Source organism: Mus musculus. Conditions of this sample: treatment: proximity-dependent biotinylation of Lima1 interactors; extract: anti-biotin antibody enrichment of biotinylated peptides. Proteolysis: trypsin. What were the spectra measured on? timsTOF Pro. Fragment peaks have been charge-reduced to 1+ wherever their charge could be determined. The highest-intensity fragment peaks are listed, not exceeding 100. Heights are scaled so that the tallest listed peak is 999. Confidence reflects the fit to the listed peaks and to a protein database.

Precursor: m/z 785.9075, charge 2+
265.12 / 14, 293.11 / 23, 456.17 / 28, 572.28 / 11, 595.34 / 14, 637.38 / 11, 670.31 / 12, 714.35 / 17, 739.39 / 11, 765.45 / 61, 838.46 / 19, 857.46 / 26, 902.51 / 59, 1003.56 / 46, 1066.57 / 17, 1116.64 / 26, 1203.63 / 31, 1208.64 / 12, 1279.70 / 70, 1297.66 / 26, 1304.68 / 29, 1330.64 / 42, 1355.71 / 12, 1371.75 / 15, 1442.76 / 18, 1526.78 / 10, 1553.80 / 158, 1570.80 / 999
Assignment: SQFTHLAWINTPR (favoured)
Precursor neutral mass: 1569.800 Da
Fragment annotation: 714.35: b6; 857.46: y7; 1208.64: y10; 1355.71: y11; 1570.80: prec